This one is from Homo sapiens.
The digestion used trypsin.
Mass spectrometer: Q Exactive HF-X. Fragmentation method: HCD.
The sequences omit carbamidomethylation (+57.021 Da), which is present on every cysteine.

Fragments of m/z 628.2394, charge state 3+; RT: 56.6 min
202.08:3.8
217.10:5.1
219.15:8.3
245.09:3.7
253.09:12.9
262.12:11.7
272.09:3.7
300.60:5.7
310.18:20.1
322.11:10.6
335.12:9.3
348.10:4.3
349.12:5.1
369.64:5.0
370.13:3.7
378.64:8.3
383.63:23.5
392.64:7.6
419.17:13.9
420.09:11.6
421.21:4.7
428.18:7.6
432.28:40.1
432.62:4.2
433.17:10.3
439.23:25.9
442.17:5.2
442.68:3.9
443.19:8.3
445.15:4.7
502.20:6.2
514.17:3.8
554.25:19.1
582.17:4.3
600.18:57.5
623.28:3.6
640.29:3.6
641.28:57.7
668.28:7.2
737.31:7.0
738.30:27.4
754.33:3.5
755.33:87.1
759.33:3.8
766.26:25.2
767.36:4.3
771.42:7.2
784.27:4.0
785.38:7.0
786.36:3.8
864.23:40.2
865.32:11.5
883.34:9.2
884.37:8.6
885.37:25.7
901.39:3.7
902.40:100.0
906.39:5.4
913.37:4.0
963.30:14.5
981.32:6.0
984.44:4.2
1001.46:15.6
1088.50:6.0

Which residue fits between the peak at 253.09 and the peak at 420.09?
The difference is 167.00, which corresponds to serine (S) with phosphorylation, residue mass 167.00.

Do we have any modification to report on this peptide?
Yes. Modification(s): phosphorylation on S3, phosphorylation on T5 and a heavy SILAC label on R15.

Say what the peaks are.
310.18 y2 +ER(+6.02); 439.23 y3 +E; 554.25 y4 +D; 641.28 y5 +S; 755.33 y6 +N; 902.40 y7 +F; 1001.46 y8 +V; 1088.50 y9 +S; 253.09 b2 +DH; 420.09 b3 +S(+79.97); 981.32 b8; 421.21 y3-H2O; 623.28 y5-H2O; 737.31 y6-H2O; 738.30 y6-NH3; 885.37 y7-NH3; 443.19 y7-NH3^2; 984.44 y8-NH3; 322.11 b3-H3PO4; 419.17 b4-H3PO4; 600.18 b5-H3PO4; 300.60 b5-H3PO4^2; 349.12 b6-H3PO4^2; 784.27 b7-H3PO4; 864.23 b7-H2O; 392.64 b7-H3PO4^2; 432.62 b7-H2O^2; 883.34 b8-H3PO4; 963.30 b8-H2O; 442.17 b8-H3PO4^2; 202.08 int(NS); 262.12 int(FN)

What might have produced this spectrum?
DHS(+79.97)PT(+79.97)PSVFNSDEER(+6.02)
Assignment confidence: almost certain

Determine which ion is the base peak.
At m/z 902.40: y7, corresponding to the last 7 residues (FNSDEER), charge 1+.

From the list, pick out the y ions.
y2, y3, y4, y5, y6, y7, y8 and y9.

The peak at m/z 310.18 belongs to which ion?
The peak at m/z 310.18 is the ion y2, which here means the last 2 residues (ER), charge 1+.

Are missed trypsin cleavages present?
None.